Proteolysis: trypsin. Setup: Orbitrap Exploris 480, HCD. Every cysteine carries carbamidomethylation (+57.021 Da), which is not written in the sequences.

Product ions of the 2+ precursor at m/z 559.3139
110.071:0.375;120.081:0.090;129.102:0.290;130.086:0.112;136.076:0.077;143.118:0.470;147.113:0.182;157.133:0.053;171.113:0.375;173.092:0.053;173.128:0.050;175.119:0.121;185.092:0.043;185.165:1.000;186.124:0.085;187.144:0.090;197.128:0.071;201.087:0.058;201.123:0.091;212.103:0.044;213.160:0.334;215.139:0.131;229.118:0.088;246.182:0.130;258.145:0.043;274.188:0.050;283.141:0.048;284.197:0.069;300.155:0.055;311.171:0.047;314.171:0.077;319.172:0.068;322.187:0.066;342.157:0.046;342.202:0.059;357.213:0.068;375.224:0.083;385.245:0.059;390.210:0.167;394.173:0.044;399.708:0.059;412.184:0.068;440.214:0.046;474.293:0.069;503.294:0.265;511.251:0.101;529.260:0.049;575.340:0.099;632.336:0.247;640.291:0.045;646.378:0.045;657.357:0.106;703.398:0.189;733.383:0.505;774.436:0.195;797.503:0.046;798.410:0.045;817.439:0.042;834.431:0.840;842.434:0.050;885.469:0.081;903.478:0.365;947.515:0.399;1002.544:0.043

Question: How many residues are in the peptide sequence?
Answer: The peptide has 11 residues.

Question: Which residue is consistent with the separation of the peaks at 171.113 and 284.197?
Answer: Spacing 113.084 -> leucine or isoleucine (L/I), residue mass 113.084.

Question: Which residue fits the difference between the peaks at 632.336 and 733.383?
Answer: A difference of 101.047 is observed; it matches threonine (T), residue mass 101.048.

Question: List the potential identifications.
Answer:
1. AVITTEIASGR (very high, 99%)

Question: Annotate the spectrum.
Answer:
143.12 a2
171.11 b2
175.12 y1
284.20 b3
314.17 int(EIA)
319.17 y3
385.25 b4
390.21 y4
503.29 y5
632.34 y6
733.38 y7
834.43 y8
947.52 y9
Likely also present: LVEAGATVEVK, charge 2, m/z 558.32; its peaks: y1 147.11, b2 213.16, y2 246.18, b3 342.20, y3 375.22, y4 474.29, y5 575.34, y6 646.38, y7 703.40, y8 774.44, y9 903.48, y10 1002.54